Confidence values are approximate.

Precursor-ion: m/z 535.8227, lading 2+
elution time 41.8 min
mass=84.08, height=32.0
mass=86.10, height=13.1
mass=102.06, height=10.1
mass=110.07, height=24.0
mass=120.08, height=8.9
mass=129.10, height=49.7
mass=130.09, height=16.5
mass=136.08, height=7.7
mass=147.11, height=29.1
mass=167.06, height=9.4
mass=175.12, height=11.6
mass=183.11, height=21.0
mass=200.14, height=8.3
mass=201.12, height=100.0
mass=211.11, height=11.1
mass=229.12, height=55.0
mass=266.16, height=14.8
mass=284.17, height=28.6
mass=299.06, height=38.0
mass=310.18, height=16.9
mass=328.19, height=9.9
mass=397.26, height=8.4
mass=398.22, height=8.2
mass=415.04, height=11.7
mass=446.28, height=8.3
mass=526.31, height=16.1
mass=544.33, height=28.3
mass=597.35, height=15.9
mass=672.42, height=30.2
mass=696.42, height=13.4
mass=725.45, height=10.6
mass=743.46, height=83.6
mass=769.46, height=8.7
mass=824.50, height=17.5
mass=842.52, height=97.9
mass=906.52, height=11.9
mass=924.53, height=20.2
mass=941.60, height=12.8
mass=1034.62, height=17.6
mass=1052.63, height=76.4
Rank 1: EVVAKFLHK
Estimated confidence: 99%
Modifications: none
Elemental formula: C51H83N13O12
Peak identities:
84.08,immonium K-17
86.10,immonium L/I
102.06,a1
110.07,immonium H
120.08,immonium F
129.10,y1-18
130.09,y1-17
147.11,y1
200.14,internal-AK
201.12,a2
211.11,b2-18
229.12,b2
266.16,y2-18
284.17,y2
310.18,b3-18
328.19,b3
397.26,y3
398.22,internal-FLH
446.28,internal-VAKF
526.31,y4-18
544.33,y4
672.42,y5
743.46,y6
769.46,b7-18
842.52,y7
906.52,b8-18
924.53,b8
941.60,y8

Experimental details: In terms of species, the sample is from Homo sapiens. Experimental condition: extract: MHC class I immunoprecipitated peptides. A protease was not used on the sample before the peptides were measured. Spectrometer: orbitrap.